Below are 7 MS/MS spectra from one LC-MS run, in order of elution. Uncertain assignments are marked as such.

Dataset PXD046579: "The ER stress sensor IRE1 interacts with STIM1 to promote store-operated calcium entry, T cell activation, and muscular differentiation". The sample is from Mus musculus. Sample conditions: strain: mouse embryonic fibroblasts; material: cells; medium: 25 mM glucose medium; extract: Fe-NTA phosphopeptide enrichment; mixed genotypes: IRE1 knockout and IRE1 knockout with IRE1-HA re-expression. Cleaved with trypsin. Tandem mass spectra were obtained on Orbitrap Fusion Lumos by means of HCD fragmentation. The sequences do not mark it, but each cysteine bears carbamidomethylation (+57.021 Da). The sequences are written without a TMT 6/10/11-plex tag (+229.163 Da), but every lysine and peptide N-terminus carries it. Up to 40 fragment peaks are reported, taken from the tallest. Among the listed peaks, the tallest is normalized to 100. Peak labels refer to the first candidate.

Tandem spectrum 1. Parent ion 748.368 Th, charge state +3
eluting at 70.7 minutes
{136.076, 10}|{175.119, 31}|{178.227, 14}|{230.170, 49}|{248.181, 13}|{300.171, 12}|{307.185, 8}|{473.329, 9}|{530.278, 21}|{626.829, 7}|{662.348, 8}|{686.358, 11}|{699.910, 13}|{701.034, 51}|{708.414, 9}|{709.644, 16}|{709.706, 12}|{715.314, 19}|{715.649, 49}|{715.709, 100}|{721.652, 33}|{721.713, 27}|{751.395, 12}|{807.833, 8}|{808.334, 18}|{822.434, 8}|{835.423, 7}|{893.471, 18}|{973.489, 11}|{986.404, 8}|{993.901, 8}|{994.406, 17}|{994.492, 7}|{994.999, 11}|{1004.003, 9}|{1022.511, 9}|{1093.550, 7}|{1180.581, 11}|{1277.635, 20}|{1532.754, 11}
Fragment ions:
175.119,y1
751.395,y7
822.434,y8
893.471,y9
1022.511,y10
1093.550,y11
1180.581,y12
1277.635,y13
1532.754,y16
307.185,b4-H3PO4^2
626.829,b11-H3PO4^2
662.348,b12-H3PO4^2
835.423,b16-H3PO4^2
715.709,precursor-H3PO4^3
230.170,cleaved tag
Top hit: GTS(ph)RPGTPSAEAASTSSTLR
Conf.: weak, 55%
Next best: GT(ph)SRPGTPSAEAASTSSTLR, weak, 40%
Too few site-determining ions to place the modification firmly.

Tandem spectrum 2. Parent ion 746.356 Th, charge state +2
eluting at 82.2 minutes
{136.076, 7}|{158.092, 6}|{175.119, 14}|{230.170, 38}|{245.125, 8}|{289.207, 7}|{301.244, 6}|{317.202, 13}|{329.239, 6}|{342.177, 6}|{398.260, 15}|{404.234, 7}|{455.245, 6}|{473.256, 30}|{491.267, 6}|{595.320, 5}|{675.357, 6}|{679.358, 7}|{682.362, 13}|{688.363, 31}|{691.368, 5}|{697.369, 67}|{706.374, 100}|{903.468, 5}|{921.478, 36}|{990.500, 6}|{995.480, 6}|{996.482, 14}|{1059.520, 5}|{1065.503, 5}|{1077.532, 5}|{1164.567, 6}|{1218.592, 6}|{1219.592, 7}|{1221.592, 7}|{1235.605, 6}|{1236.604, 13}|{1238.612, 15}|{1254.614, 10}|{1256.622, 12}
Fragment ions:
175.119,y1
595.320,y5
921.478,y8
317.202,b1
404.234,b2
158.092,y1-NH3
245.125,y2-NH3
903.468,y8-H2O
990.500,y9-H3PO4
1077.532,y10-H3PO4
473.256,b3-H3PO4
289.207,a1
697.369,precursor-H3PO4^2
136.076,Imm-Y
230.170,cleaved tag
Top hit: SSS(ph)PTQYGLSR
Conf.: strong, 95%

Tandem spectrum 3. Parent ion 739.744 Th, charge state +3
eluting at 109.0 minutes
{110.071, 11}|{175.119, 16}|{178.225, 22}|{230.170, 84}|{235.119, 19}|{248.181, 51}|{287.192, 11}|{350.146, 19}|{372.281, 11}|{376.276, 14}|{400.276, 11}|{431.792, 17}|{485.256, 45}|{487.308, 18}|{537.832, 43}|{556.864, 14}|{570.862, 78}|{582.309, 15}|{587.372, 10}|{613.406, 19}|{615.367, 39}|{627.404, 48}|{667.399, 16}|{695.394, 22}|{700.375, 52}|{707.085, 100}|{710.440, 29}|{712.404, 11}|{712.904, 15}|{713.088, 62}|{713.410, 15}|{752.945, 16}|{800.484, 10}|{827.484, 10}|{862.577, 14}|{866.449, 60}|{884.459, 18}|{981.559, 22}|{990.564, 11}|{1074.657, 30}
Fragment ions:
175.119,y1
700.375,y6
287.192,b1
400.276,b2
487.308,b3
615.367,b4
570.862,b7^2
627.404,b8^2
866.449,y8-H3PO4
752.945,y12-H3PO4^2
695.394,b5-NH3
710.440,b10-H3PO4^2
372.281,a2
587.372,a4
707.085,precursor-H3PO4^3
230.170,cleaved tag
Top hit: GLSQPAKLPS(ph)PAQTQR
Conf.: very strong, 99%

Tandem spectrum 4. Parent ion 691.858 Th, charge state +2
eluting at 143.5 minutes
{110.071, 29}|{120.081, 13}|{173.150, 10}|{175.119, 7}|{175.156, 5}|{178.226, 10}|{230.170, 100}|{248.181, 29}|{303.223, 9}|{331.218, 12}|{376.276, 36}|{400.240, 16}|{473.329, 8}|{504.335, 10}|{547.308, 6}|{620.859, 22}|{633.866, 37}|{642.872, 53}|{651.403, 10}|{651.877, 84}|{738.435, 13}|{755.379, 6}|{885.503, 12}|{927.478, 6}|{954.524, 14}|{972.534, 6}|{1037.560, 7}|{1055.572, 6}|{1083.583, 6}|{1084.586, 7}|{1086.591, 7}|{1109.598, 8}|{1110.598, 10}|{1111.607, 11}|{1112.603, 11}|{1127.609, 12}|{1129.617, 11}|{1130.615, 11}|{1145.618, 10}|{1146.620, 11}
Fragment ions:
376.276,y1
504.335,y2
651.403,y3
738.435,y4
885.503,y5
331.218,b1
954.524,y6-H3PO4
400.240,b2-H3PO4
547.308,b3-H3PO4
303.223,a1
642.872,precursor-H3PO4^2
120.081,Imm-F
230.170,cleaved tag
Top hit: TS(ph)FSFQK
Conf.: very strong, 99%

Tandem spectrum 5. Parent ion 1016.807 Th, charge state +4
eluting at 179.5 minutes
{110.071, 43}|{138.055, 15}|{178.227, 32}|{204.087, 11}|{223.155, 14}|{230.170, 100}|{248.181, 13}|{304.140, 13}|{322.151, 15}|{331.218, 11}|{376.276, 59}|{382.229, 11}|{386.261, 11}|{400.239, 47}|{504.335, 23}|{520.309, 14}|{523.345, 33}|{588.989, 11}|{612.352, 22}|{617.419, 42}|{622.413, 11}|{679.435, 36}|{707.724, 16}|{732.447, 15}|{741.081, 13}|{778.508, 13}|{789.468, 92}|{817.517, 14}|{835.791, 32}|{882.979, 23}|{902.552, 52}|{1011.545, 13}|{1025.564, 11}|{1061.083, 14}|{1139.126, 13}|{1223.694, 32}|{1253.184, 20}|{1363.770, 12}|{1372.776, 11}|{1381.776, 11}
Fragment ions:
376.276,y1
504.335,y2
617.419,y3
732.447,y4
789.468,y5
902.552,y6
520.309,y7^2
1223.694,y9
612.352,y9^2
331.218,b1
400.239,b2-H3PO4
304.140,internal PSH-H2O
322.151,internal PSH
110.071,Imm-H
230.170,cleaved tag
Top hit: TS(ph)PQVLGHILKPGTTESGALSLDPSHIGDLQK
Conf.: strong, 90%

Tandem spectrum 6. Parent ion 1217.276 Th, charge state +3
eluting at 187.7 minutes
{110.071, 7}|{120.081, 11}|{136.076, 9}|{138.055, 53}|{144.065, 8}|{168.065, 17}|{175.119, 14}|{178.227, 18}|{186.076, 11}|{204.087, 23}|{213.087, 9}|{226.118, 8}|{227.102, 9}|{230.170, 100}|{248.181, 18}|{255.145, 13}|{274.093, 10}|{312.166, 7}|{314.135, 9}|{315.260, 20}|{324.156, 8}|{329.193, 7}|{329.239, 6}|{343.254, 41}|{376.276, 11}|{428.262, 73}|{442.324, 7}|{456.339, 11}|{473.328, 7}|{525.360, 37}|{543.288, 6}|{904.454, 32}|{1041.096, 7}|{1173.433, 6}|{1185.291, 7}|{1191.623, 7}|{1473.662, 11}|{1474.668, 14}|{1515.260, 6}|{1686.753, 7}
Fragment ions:
175.119,y1
329.193,y3
428.262,y4
543.288,y5
904.454,y8
1473.662,y13
343.254,b1
456.339,b2
255.145,y2-NH3
312.166,y3-NH3
525.360,b3-H3PO4
315.260,a1
213.087,internal PD
227.102,internal PE
314.135,internal PTD
324.156,internal PPE
120.081,Imm-F
136.076,Imm-Y
230.170,cleaved tag
1474.668,y13+i
Top hit: LLS(ph)PIASNRLPPEPGLPDSYGFDYPTDVGPR
Conf.: strong, 85%

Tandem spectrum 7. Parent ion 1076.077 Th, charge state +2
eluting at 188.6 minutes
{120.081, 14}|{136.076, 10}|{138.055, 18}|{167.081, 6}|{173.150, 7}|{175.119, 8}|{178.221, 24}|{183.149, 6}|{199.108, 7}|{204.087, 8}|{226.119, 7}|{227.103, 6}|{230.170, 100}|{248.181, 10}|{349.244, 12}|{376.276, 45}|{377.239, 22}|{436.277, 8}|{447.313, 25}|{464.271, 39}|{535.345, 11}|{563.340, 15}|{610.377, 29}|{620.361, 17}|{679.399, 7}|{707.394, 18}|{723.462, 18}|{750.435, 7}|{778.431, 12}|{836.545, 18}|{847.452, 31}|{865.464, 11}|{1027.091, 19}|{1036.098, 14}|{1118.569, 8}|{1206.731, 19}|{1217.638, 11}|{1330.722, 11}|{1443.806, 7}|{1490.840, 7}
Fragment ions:
376.276,y1
447.313,y2
610.377,y3
723.462,y4
836.545,y5
1206.731,y9
377.239,b1
464.271,b2
563.340,b3
620.361,b4
707.394,b5
778.431,b6
1490.840,y13-H3PO4
847.452,b7-H3PO4
1118.569,b10-H3PO4
1217.638,b11-H3PO4
1330.722,b12-H3PO4
1443.806,b13-H3PO4
349.244,a1
436.277,a2
535.345,a3
679.399,a5
750.435,a6
1027.091,precursor-H3PO4^2
120.081,Imm-F
136.076,Imm-Y
230.170,cleaved tag
Top hit: FSVGSAS(ph)PSSVLLYAK
Conf.: strong, 85%
Next best: FSVGSASPS(ph)SVLLYAK, very weak, 5%; FSVGSASPSS(ph)VLLYAK, very weak, 5%
Too few site-determining ions to place the modification firmly.